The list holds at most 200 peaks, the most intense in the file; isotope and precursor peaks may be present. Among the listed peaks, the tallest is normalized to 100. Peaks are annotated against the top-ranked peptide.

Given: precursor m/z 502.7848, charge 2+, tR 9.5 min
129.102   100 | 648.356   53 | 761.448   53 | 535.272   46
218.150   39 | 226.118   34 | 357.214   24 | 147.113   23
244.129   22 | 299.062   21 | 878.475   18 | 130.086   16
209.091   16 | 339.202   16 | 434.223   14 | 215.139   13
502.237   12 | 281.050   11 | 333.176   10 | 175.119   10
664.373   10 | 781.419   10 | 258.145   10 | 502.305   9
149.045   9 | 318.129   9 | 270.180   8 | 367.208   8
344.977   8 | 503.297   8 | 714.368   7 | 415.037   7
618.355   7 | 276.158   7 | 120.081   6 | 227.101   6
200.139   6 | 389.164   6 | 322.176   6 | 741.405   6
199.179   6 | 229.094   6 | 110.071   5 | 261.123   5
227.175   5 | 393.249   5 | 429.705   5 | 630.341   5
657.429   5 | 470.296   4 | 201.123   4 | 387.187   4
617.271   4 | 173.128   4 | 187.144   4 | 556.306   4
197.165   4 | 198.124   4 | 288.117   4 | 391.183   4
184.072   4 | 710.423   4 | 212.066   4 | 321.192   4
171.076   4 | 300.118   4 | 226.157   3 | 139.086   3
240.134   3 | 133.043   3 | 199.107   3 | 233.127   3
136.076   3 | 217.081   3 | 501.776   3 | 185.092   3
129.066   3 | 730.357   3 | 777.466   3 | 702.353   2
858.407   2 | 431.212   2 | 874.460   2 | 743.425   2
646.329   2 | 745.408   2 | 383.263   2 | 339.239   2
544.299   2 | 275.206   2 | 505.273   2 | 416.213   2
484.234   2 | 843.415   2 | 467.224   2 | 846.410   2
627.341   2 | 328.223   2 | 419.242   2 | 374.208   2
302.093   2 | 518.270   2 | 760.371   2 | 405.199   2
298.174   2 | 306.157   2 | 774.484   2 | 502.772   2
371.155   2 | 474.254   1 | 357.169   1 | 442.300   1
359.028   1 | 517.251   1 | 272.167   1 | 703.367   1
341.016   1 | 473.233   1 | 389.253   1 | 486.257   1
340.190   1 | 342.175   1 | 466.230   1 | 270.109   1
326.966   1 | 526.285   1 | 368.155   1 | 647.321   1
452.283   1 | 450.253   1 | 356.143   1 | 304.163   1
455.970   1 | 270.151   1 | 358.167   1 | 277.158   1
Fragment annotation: y1 +K = 147.113; y2 +A = 218.150; y3 +D = 333.176; y4 +T = 434.223; y5 +T = 535.272; y6 +I = 648.356; b2 +DK = 244.129; b3 +L = 357.214; b4 +I = 470.296; y1-H2O = 129.102; y1-NH3 = 130.086; y2-H2O = 200.139; y2-NH3 = 201.123; y4-H2O = 416.213; y6-H2O = 630.341; y7-H2O = 743.425; b2-H2O = 226.118; b2-NH3 = 227.101; b3-H2O = 339.202; b3-NH3 = 340.190; b4-H2O = 452.283; a4 = 442.300; internal IT-CO = 187.144; internal LI-CO = 199.179; internal IT = 215.139; internal TD = 217.081; internal LI = 227.175; internal TDA-H2O = 270.109; internal TDA = 288.117; internal TTD-H2O = 300.118; internal TTD = 318.129; internal LIT = 328.223; internal TTDA = 389.164; internal ITTD = 431.212
Plausible peptides:
* DKLITTDAK, confident, 99%
Mods: none
Precursor error: +0.1 ppm
Explained intensity: 52%
Bond coverage: 7 of 8
Protein: Microtubule-associated protein futsch isoform X1 (LOC409051, A0A7M7L2Y3)
Location: 4819-4827
Organism: Apis mellifera
Neutral mass: 1003.555 Da
Likely also present: NNLFQNKK/2 at m/z 503.28, with b2 = 229.094; y2 = 275.206; b3 = 342.175; y3 = 389.253; y5 = 664.373; y6 = 777.466

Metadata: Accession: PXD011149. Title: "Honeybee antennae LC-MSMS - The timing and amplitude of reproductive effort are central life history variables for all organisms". In terms of species, the sample is from Apis mellifera. Cleaved with trypsin. The spectra were recorded on Q Exactive.